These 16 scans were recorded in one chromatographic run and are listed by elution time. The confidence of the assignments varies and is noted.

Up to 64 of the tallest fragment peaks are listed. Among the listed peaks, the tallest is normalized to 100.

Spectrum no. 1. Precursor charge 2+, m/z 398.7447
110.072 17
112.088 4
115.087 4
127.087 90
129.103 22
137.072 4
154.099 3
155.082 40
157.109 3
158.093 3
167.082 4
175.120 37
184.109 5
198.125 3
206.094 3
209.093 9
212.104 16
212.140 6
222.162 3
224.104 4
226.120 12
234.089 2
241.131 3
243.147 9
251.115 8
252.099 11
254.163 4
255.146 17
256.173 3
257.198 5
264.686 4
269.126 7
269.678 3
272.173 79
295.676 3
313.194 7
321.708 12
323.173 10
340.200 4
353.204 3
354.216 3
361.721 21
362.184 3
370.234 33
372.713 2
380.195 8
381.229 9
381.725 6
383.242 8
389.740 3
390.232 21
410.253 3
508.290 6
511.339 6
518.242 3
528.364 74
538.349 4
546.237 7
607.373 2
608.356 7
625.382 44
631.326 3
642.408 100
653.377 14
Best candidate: GPNKKPR
Posterior probability: 95%
Next best: none
Formula: C34H61N13O9
Matched peaks:
112.088 imm(R-NH3)
127.087 a2
137.072 b2-H2O
155.082 b2
157.109 y1-H2O
158.093 y1-NH3
175.120 y1
184.109 internal PN-CO
212.104 internal PN
241.131 a3
243.147 internal NK
251.115 b3-H2O
252.099 b3-NH3
254.163 y2-H2O
255.146 y2-NH3
256.173 y4-NH3++
257.198 internal KK
264.686 y4++
269.126 b3
272.173 y2
313.194 y5-NH3++
321.708 y5++
340.200 internal PNK
361.721 y6-NH3++
370.234 y6++
380.195 b4-NH3
383.242 y3-NH3
389.740 precursor-H2O++
390.232 precursor-NH3++
508.290 b5-NH3
511.339 y4-NH3
528.364 y4
625.382 y5-NH3
642.408 y5

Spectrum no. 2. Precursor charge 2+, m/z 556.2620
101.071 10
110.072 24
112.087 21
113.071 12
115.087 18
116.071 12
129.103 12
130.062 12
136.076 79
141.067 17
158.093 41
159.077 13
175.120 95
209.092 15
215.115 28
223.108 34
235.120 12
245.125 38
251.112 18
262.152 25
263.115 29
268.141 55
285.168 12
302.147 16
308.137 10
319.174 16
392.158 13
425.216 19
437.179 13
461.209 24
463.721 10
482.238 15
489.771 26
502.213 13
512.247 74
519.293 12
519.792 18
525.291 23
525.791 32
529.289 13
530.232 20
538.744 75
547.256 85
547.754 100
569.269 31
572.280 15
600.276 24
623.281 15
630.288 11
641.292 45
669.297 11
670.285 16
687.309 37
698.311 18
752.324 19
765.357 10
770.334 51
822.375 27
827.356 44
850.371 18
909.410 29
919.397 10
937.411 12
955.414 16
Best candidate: QRE[+57.0215]ESYSR
Posterior probability: 55%
Next best: QREE[+57.0215]SYSR [15%]
Positional isomers that this scan does not fully resolve.
Matched peaks (top candidate):
101.071 a1
112.087 imm(R-NH3)
136.076 imm(Y)
158.093 y1-NH3
175.120 y1
245.125 y2-NH3
262.152 y2
268.141 b2-NH3
285.168 b2
425.216 y3
512.247 y4
547.256 precursor-H2O++
547.754 precursor-NH3++
572.280 a4
600.276 b4
623.281 y5-H2O
641.292 y5
669.297 b5-H2O
670.285 b5-NH3
687.309 b5
822.375 a6
827.356 y6
850.371 b6
909.410 a7
919.397 b7-H2O
937.411 b7

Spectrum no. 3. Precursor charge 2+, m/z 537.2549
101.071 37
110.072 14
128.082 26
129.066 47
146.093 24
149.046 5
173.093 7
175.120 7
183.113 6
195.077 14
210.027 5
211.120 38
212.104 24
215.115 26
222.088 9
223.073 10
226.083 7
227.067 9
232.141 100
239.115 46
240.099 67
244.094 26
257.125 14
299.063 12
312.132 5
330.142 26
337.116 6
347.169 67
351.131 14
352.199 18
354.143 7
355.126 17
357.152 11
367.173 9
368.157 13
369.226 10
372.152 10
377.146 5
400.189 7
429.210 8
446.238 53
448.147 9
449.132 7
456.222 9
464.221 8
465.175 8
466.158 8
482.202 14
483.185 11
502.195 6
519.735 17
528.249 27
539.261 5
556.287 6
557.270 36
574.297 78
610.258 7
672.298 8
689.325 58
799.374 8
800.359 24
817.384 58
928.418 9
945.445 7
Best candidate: unassigned

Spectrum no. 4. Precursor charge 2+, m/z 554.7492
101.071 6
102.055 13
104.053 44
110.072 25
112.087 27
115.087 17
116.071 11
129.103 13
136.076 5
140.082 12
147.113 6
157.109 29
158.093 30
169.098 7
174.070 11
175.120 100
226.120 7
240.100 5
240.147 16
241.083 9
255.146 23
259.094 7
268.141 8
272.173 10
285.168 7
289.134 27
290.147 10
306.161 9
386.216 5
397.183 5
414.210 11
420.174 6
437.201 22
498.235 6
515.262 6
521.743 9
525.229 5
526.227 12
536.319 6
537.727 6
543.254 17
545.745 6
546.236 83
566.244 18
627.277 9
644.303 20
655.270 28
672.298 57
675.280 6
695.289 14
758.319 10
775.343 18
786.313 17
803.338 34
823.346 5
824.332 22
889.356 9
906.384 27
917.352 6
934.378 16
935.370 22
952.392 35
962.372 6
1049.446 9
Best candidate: RQQ[+0.9840]EEMMR
Posterior probability: 98%
Next best: none
Formula: C42H73N15O16S2
Matched peaks:
101.071 imm(Q)
102.055 imm(E)
104.053 imm(M)
112.087 imm(R-NH3)
157.109 y1-H2O
158.093 y1-NH3
175.120 y1
241.083 internal Q[+0.9840]E-H2O
259.094 internal Q[+0.9840]E
268.141 b2-NH3
285.168 b2
289.134 y2-NH3
306.161 y2
386.216 a3
397.183 b3-NH3
414.210 b3
420.174 y3-NH3
437.201 y3
515.262 a4
526.227 b4-NH3
543.254 b4
545.745 precursor-H2O++
546.236 precursor-NH3++
566.244 y4
644.303 a5
655.270 b5-NH3
672.298 b5
695.289 y5
775.343 a6
786.313 b6-NH3
803.338 b6
824.332 y6
906.384 a7
917.352 b7-NH3
934.378 b7
935.370 y7-NH3
952.392 y7

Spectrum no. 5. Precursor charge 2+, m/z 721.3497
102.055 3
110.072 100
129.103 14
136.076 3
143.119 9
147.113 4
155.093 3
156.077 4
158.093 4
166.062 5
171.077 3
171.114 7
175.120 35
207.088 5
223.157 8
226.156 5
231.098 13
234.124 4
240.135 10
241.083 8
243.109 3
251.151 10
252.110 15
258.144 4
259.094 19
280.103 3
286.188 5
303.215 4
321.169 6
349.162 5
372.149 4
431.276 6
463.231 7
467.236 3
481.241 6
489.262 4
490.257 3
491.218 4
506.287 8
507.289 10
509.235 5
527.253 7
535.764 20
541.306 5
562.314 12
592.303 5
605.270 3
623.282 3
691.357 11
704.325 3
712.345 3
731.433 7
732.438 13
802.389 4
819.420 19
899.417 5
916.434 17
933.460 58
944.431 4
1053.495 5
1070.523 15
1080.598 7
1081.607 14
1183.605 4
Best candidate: EELHNQEMQKR
Posterior probability: 99%
Next best: none
Formula: C58H96N20O21S
Matched peaks:
102.055 a1
110.072 imm(H)
158.093 y1-NH3
175.120 y1
223.157 internal LH-CO
231.098 a2
241.083 b2-H2O
243.109 internal NQ
251.151 internal LH
252.110 internal HN
259.094 b2
286.188 y2-NH3
303.215 y2
431.276 y3
467.236 y7++
481.241 a4
509.235 b4
527.253 y8-NH3++
535.764 y8++
562.314 y4
592.303 y9++
605.270 b5-H2O
623.282 b5
691.357 y5
712.345 precursor-H2O++
802.389 y6-NH3
819.420 y6
916.434 y7-NH3
933.460 y7
1053.495 y8-NH3
1070.523 y8
1183.605 y9

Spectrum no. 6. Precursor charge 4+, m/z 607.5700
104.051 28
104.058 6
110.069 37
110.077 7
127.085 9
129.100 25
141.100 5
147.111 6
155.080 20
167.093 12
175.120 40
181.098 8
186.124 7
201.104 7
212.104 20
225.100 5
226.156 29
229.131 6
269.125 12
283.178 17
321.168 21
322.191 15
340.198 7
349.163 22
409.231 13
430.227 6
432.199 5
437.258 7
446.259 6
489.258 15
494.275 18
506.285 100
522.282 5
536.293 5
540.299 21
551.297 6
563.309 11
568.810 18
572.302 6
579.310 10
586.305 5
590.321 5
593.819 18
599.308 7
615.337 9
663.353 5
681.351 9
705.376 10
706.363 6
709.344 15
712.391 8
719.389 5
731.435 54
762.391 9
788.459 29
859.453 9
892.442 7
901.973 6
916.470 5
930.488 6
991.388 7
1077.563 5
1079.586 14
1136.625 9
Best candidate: M[+57.0215]PGGPKPGGGPGLSTPGGHPKPPHR
Posterior probability: 10%
Next best: MPGGPK[+57.0215]PGGGPGLSTPGGHPKPPHR [10%]; MPGGPKPGGGPGLSTPGGH[+57.0215]PKPPHR [5%]
Positional isomers that this scan does not fully resolve.
Matched peaks (top candidate):
104.051 imm(M)
110.069 imm(H)
175.120 y1
212.104 internal PGG
269.125 internal PGGG
283.178 internal GPK
340.198 internal GGPK
349.163 internal PGGH
409.231 y3
489.258 y4-NH3
494.275 internal PKPGGG
506.285 y4
536.293 y23++++
540.299 y10++
719.389 y14++
731.435 y6
901.973 y19++
1079.586 y10

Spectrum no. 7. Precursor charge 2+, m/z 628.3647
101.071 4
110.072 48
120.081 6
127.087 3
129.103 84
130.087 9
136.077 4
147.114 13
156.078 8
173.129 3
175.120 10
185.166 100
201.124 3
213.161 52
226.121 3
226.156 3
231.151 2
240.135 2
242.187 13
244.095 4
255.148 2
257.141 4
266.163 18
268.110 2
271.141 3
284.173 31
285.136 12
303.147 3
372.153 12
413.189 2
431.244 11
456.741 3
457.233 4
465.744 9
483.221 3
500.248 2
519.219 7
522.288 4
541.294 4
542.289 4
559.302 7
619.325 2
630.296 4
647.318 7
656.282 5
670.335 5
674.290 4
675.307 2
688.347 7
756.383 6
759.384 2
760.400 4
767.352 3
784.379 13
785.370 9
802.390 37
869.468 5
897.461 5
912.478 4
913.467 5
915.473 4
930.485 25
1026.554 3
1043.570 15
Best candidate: LVIKNQ[+0.9840]QFHK
Posterior probability: 95%
Next best: none
Formula: C58H94N16O15
Matched peaks:
101.071 imm(Q)
110.072 imm(H)
120.081 imm(F)
129.103 y1-H2O
130.087 y1-NH3
147.114 y1
185.166 a2
213.161 b2
242.187 internal IK
244.095 internal NQ[+0.9840]
257.141 internal FH-CO
266.163 y2-H2O
284.173 y2
285.136 internal FH
372.153 internal NQ[+0.9840]Q
431.244 y3
457.233 y7-NH3++
465.744 y7++
500.248 internal KNQ[+0.9840]Q
519.219 internal NQ[+0.9840]QF
522.288 y8++
541.294 y4-H2O
559.302 y4
688.347 y5
802.390 y6
913.467 y7-NH3
930.485 y7
1043.570 y8

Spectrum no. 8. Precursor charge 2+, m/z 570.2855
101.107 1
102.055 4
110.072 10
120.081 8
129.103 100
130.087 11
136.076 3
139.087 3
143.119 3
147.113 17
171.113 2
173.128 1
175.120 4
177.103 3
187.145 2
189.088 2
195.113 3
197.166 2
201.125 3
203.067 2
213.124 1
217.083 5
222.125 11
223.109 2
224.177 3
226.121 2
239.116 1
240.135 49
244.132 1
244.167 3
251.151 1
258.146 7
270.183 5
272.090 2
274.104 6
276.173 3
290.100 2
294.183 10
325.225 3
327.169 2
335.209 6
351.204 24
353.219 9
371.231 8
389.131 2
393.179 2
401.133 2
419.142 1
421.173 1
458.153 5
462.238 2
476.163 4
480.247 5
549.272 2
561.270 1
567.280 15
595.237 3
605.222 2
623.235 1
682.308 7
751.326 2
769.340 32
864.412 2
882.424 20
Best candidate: EKISDSEGFK
Posterior probability: 99%
Next best: none
Formula: C49H78N12O19
Matched peaks:
101.107 imm(K)
102.055 a1
120.081 imm(F)
129.103 y1-H2O
130.087 y1-NH3
147.113 y1
173.128 internal IS-CO
189.088 internal SE-CO
201.125 internal IS
203.067 internal SD
217.083 internal SE
240.135 b2-H2O
258.146 b2
272.090 internal SDS-H2O
274.104 internal SEG
276.173 y2-H2O
290.100 internal SDS
294.183 y2
351.204 y3
353.219 b3-H2O
371.231 b3
389.131 internal DSEG
419.142 internal SDSE
421.173 internal SEGF
462.238 y4-H2O
480.247 y4
549.272 y5-H2O
567.280 y5
682.308 y6
751.326 y7-H2O
769.340 y7
864.412 y8-H2O
882.424 y8

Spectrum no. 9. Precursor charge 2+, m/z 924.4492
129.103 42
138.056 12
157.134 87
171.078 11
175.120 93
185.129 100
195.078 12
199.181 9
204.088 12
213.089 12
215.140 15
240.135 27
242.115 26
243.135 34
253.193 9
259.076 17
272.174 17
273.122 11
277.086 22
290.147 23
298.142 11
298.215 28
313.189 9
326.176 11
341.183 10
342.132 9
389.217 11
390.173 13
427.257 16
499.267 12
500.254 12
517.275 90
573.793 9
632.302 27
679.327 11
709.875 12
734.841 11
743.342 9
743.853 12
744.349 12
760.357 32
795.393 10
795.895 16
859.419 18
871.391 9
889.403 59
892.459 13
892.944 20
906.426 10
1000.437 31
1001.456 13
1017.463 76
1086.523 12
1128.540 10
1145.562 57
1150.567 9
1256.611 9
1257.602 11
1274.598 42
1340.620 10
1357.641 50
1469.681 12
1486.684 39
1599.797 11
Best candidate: ALIEM[+15.9949]EKQQ[+0.9840]QDQVDR
Posterior probability: 95%
Next best: none
Formula: C75H126N22O30S
Matched peaks:
157.134 a2
175.120 y1
185.129 b2
215.140 internal IE-CO
243.135 internal IE
259.076 internal EM[+15.9949]-H2O
273.122 y2-NH3
277.086 internal EM[+15.9949]
290.147 y2
298.215 b3
389.217 y3
390.173 internal IEM[+15.9949]
427.257 b4
499.267 y4-H2O
517.275 y4
632.302 y5
743.342 y6-NH3
760.357 y6
871.391 y7-H2O
889.403 y7
1000.437 y8-NH3
1017.463 y8
1128.540 y9-NH3
1145.562 y9
1274.598 y10
1357.641 y11-CH4SO
1486.684 y12-CH4SO

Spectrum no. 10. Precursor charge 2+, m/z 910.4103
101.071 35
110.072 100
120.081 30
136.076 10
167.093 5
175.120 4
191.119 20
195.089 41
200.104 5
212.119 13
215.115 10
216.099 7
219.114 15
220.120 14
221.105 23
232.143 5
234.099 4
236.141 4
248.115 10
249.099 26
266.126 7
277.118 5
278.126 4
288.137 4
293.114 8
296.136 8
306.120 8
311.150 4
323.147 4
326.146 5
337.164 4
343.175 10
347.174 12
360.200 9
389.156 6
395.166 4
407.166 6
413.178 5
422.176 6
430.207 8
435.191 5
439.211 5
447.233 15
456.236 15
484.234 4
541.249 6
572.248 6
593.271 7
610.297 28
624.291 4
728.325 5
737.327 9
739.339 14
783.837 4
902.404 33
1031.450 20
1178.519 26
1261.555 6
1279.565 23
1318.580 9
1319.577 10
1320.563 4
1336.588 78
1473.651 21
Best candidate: none found

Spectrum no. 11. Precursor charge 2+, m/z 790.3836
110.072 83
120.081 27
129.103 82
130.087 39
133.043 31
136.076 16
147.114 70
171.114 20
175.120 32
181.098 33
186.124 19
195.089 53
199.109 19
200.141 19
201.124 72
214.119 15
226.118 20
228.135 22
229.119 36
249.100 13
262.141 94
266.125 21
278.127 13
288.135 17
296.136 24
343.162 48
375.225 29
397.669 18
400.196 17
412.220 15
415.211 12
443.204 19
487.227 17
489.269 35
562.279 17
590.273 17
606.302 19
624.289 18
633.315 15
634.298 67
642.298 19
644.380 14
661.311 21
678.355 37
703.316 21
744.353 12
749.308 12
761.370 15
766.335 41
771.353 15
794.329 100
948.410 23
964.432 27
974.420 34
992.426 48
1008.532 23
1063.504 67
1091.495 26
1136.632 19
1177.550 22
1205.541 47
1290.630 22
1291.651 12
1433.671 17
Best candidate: RN[+0.9840]QSFC[+57.0215]PTVNLDK
Posterior probability: 65%
Next best: RNQ[+0.9840]SFC[+57.0215]PTVNLDK [30%]
Positional isomers that this scan does not fully resolve.
Matched peaks (top candidate):
120.081 imm(F)
129.103 y1-H2O
130.087 y1-NH3
133.043 imm(C(cam))
147.114 y1
262.141 y2
343.162 internal NLD
375.225 y3
397.669 b6++
400.196 b3
412.220 internal PTVN
487.227 b4
489.269 y4
606.302 a5
634.298 b5
766.335 a6
794.329 b6
964.432 a8
974.420 b8-H2O
992.426 b8
1063.504 a9
1091.495 b9
1177.550 a10
1205.541 b10
1290.630 y11-H2O

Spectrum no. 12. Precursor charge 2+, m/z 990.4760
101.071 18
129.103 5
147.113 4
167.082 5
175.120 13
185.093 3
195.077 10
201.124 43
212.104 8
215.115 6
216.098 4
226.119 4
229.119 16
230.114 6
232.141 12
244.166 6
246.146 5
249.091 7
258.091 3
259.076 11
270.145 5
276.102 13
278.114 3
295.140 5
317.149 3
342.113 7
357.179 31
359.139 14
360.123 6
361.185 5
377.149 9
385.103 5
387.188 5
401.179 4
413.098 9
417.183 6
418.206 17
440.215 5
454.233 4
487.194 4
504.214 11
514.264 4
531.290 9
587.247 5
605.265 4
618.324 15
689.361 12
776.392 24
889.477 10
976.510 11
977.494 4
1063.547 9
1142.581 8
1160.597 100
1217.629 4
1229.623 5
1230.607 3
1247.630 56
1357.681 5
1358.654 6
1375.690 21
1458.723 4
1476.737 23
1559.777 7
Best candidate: unidentified

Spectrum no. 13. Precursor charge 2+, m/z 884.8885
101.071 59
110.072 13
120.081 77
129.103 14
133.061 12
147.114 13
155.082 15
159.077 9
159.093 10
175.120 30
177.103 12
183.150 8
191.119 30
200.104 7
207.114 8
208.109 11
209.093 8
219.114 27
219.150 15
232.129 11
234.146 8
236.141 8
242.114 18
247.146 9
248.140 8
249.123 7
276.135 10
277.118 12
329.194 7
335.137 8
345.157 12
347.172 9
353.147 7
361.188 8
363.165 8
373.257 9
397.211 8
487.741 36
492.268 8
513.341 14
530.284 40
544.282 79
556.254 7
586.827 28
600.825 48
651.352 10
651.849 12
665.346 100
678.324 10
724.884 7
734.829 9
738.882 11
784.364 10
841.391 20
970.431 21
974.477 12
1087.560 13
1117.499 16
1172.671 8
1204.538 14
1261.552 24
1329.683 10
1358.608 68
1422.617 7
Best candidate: none found

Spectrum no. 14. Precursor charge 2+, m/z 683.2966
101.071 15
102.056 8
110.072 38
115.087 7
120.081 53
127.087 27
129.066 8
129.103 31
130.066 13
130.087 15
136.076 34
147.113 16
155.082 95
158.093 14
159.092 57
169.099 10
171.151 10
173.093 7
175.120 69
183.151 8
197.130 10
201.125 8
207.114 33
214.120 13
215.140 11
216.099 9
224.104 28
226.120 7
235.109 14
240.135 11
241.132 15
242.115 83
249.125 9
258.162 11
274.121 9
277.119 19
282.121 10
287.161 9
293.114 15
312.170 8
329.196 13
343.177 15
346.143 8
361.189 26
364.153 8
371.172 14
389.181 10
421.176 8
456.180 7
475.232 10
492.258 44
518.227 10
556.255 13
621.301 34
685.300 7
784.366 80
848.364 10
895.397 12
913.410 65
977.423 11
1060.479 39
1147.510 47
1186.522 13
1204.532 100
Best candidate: PGSFEYEYAM[+15.9949]R
Posterior probability: 99%
Next best: none
Formula: C61H84N14O20S
Matched peaks:
102.056 imm(E)
120.081 imm(F)
127.087 a2
136.076 imm(Y)
155.082 b2
158.093 y1-NH3
175.120 y1
214.120 a3
224.104 b3-H2O
242.115 b3
329.196 y3-CH4SO
346.143 internal SFE-H2O
361.189 a4
364.153 internal SFE
371.172 b4-H2O
389.181 b4
421.176 internal GSFE
456.180 internal YEY
492.258 y4-CH4SO
518.227 b5
556.255 y4
621.301 y5-CH4SO
685.300 y5
784.366 y6-CH4SO
848.364 y6
913.410 y7-CH4SO
1060.479 y8-CH4SO
1147.510 y9-CH4SO
1204.532 y10-CH4SO

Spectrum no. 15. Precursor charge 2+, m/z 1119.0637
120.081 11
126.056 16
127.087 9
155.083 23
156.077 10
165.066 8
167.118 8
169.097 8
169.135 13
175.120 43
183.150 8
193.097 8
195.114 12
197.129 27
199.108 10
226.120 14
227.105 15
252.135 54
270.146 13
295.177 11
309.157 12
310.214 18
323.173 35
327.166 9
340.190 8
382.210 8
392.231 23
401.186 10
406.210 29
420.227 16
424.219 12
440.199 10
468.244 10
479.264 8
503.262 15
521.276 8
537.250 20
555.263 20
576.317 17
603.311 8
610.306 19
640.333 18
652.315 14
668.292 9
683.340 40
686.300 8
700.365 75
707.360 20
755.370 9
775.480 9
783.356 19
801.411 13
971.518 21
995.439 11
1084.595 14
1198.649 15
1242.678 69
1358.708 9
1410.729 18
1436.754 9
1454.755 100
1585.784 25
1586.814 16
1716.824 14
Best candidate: PPGPATMMPDGTLGLTPPTTER
Posterior probability: 90%
Next best: none
Formula: C96H157N25O32S2
Matched peaks:
127.087 internal PG-CO
155.083 internal PG
167.118 a2
169.097 internal PA
175.120 y1
195.114 b2
199.108 internal TP
226.120 internal GPA
252.135 b3
270.146 internal PAT
323.173 internal PGPA
327.166 internal GPAT
392.231 a5
401.186 internal PATM
420.227 b5
424.219 internal PGPAT
503.262 b6-H2O
521.276 b6
555.263 internal PGPATM
603.311 y5
652.315 b7
683.340 y6-NH3
700.365 y6
783.356 b8
801.411 y7
971.518 y9
995.439 b10
1084.595 y10
1242.678 y12
1436.754 y14-H2O
1454.755 y14
1585.784 y15
1716.824 y16

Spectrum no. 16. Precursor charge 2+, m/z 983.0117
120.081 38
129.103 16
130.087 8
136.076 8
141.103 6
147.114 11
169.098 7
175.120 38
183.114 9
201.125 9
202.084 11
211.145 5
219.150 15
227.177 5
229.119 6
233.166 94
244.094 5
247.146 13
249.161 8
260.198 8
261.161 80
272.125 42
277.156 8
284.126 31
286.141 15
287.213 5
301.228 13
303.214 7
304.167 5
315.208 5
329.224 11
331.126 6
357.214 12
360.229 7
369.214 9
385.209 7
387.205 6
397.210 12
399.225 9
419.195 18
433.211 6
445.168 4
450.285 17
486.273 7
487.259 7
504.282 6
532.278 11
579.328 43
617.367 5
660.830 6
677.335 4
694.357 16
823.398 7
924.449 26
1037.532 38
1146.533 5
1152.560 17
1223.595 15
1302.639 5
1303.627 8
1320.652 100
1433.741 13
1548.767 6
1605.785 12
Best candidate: LFVGN[+0.9840]LPADITEDEFKR
Posterior probability: 98%
Next best: none
Formula: C89H137N21O29
Matched peaks:
120.081 imm(F)
141.103 internal PA-CO
169.098 internal PA
175.120 y1
201.125 internal N[+0.9840]L-CO
211.145 internal LP
219.150 internal FV-CO
229.119 internal N[+0.9840]L
233.166 a2
247.146 internal FV
261.161 b2
272.125 internal VGN[+0.9840]
284.126 internal PAD
286.141 internal GN[+0.9840]L
303.214 y2
304.167 internal FVG
360.229 b3
385.209 internal VGN[+0.9840]L
397.210 internal N[+0.9840]LPA
419.195 internal FVGN[+0.9840]
450.285 y3
504.282 a5
532.278 b5
579.328 y4
660.830 y11++
677.335 y5-NH3
694.357 y5
823.398 y6
924.449 y7
1037.532 y8
1152.560 y9
1223.595 y10
1302.639 y11-H2O
1303.627 y11-NH3
1320.652 y11
1433.741 y12
1548.767 y13
1605.785 y14

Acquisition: The sample under study is from Homo sapiens. Recorded for this sample: strain: HEK293T; material: nuclear fraction; extract: anti-SFPQ immunoprecipitation. Cleavage enzyme: trypsin. For these measurements the instrument was LTQ Orbitrap Elite and fragmentation was done by HCD.